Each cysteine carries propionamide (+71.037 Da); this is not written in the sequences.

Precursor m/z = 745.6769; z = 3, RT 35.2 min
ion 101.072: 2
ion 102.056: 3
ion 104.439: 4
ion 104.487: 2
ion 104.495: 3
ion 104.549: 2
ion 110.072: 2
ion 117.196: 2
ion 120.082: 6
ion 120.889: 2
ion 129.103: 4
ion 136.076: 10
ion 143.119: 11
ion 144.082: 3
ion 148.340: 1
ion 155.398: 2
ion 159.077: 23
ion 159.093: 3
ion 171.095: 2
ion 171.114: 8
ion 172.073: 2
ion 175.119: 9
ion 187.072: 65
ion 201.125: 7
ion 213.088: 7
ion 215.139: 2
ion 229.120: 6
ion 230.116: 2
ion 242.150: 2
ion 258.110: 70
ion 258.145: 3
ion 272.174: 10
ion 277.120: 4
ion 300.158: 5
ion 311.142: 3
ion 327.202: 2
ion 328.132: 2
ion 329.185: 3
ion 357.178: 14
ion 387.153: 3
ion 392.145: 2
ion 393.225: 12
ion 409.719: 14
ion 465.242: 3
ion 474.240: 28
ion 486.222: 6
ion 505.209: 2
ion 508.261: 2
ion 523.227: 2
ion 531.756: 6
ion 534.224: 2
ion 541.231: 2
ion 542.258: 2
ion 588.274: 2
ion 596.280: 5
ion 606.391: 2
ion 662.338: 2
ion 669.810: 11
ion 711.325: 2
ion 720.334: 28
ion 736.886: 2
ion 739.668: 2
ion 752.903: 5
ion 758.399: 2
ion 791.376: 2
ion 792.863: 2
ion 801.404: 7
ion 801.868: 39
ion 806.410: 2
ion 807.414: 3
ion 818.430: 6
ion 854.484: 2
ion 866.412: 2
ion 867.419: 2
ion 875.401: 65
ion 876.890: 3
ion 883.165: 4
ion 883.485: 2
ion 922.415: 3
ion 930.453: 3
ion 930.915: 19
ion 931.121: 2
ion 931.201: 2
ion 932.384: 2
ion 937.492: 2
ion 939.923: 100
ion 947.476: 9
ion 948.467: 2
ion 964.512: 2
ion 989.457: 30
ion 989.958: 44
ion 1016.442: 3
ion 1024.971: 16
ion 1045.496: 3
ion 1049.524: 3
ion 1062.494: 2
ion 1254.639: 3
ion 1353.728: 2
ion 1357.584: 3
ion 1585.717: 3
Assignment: DAAVEFYTFEDEPGRDAFR [secure]
PTMs: none
Molecular formula: C100H139N25O34
Theoretical neutral mass: 2233.9916 Da
Error: +7.7 ppm
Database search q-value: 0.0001
From protein: Threonine--tRNA ligase (thrS, A0A1M6F7E6)
Position in protein: 54-72
Observed mass: 2234.009 Da
Order not fixed by the main ion series: D1-A2, P13-D16, A17-F18
Ion assignments:
- 939.923: y(15)++
- 258.110: b(3)
- 187.072: b(2)
- 875.401: y(14)++
- 989.958: y(16)++ 13C
- 801.868: y(13)++
- 989.457: y(16)++
- 720.334: y(12)++
- 474.240: y(8)++
- 159.077: a(2)
- 930.915: y(15)-H2O++
- 1024.971: y(17)++
- 357.178: b(4)
- 409.719: y(7)++
- 393.225: y(3)
- 669.810: y(11)++
- 143.119: int(AV-CO)
- 136.076: imm Y
- 947.476: y(8)
- 175.119: y(1)
- 171.114: int(AV)
- 201.125: int(VE-CO)
- 801.404: y(7)-NH3
- 229.120: int(VE)
- 531.756: y(9)++
- 818.430: y(7)
- 120.082: imm F
- 486.222: b(5)
- 596.280: y(10)++
- 300.158: int(AVE)
- 277.120: int(EF)
- 329.185: a(4)
- 102.056: imm E
- 930.453: y(8)-NH3
- 311.142: int(FY)
- 792.863: y(13)-H2O++
- 711.325: y(12)-H2O++
- 230.116: a(3)
- 739.668: parent-H2O+++
- 1062.494: y(9)
- 242.150: int(AAV)
- 541.231: int(EFYT)
- 392.145: int(FED)

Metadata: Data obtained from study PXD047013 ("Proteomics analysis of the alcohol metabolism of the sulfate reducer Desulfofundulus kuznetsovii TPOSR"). Organism of origin: Desulfofundulus sp. TPOSR. Proteolysis: trypsin. Recorded with HCD fragmentation (instrument: Orbitrap Exploris 480).